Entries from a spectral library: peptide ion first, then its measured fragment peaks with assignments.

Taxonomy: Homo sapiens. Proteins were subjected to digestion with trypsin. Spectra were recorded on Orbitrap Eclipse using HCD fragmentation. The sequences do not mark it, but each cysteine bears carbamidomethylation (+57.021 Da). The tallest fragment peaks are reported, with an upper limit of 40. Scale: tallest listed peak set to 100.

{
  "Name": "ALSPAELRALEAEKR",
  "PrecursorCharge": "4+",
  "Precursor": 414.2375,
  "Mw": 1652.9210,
  "mz": [120.08, 129.10, 136.08, 143.12, 157.10, 157.13, 159.09, 175.12, 185.09, 185.13, 193.10, 199.18, 201.12, 249.10, 267.11, 288.20, 303.22, 349.69, 359.21, 362.18, 380.19, 391.23, 401.29, 449.21, 461.60, 472.29, 486.79, 503.29, 516.32, 529.31, 537.81, 543.33, 576.29, 601.33, 606.34, 607.85, 643.37, 691.90, 704.39, 714.31],
  "int": [11, 22, 23, 12, 15, 46, 52, 48, 11, 15, 19, 22, 17, 18, 16, 65, 17, 31, 28, 12, 25, 25, 31, 15, 67, 39, 11, 13, 42, 100, 23, 34, 17, 24, 34, 42, 94, 11, 15, 12],
  "assignment": ["", "", "", "", "", "a2", "", "y1", "", "b2", "", "", "", "", "", "", "y2", "", "", "", "", "", "", "", "y12+++", "", "y8++", "y4", "", "", "", "y9++", "", "", "", "y10++", "y11++", "y12++", "", ""]
}
P(correct): 99%